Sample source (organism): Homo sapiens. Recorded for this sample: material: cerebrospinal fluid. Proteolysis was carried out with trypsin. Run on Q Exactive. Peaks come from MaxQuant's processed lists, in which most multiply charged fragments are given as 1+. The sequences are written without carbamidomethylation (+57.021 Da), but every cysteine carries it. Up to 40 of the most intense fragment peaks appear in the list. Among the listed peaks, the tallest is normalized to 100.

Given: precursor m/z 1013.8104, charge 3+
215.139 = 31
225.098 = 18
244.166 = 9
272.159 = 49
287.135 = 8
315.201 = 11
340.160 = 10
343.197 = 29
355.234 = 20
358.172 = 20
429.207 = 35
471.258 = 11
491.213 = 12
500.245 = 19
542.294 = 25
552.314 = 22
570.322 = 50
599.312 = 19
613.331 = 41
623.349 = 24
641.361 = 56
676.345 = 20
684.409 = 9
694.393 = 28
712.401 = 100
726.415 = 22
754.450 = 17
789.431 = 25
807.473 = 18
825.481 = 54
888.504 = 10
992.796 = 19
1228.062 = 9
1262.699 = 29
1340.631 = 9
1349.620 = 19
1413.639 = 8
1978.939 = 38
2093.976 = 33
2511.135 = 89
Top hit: TLGAWGSLCN[Deamidated]SHWDIEDAHVLCQQLK - 0.65; or TLGAWGSLCNSHWDIEDAHVLCQQLK isolated at M+1 - 0.10
What each peak is under the best match:
676.345,y5+
789.431,y6+
888.504,y7+
1978.939,y16+
2093.976,y17+
2511.135,y21+
215.139,b2+
272.159,b3+
343.197,b4+
244.166,a3+
315.201,a4+